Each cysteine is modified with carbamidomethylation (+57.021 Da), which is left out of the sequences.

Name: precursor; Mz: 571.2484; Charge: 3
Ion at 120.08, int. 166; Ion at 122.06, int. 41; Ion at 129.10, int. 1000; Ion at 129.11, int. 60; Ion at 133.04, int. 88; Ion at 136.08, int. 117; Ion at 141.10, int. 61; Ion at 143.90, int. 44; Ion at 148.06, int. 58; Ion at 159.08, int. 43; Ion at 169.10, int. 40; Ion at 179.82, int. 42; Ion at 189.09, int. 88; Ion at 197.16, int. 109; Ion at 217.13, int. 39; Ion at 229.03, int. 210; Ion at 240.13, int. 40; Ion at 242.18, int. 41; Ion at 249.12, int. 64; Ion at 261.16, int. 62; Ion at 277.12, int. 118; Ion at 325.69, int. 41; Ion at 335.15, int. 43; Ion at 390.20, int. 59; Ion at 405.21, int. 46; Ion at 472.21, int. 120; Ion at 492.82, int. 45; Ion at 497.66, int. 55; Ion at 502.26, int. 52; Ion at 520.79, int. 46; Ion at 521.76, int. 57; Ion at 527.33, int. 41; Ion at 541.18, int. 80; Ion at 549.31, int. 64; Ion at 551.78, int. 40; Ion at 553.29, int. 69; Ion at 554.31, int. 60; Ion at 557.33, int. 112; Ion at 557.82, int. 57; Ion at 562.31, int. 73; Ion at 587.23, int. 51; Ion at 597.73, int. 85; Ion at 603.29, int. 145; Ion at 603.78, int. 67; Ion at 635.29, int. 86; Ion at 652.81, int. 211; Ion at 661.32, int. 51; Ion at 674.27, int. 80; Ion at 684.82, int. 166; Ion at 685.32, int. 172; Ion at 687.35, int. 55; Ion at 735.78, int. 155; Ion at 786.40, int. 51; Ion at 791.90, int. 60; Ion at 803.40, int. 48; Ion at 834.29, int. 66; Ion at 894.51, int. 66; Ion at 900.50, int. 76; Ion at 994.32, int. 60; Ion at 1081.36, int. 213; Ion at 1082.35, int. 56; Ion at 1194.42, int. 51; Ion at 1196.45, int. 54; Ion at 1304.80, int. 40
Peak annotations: {"imm(F)": 120.08, "imm(R)": 129.11, "imm(C(cam))": 133.04, "b2": 242.18, "y2": 335.15, "int(IFE)": 390.20, "y3": 472.21, "y7 2+": 497.66, "y8 2+": 541.18, "y4": 587.23, "y9 2+": 597.73, "y5": 674.27, "y11 2+": 735.78, "y6": 834.29, "y7": 994.32, "y8": 1081.36}
Leading candidate: KIFEISCCSDHRC
Confidence: 99%
Modified residues: only the fixed ones; Monoisotopic mass: 1710.7276 Da; Bond coverage: 9 of 12; Protein match: Sialate O-acetylesterase (SIAE, Q9HAT2); Location: 437-449; Taxon: Homo sapiens; Neutral mass: 1710.723 Da

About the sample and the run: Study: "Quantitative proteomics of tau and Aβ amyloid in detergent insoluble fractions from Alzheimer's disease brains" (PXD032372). The sample was obtained from Homo sapiens. Sample conditions: material: frontal cortex; clinical group: Alzheimer's disease. Proteolysis: Lys-N. Run on Orbitrap Eclipse, fragmented with HCD.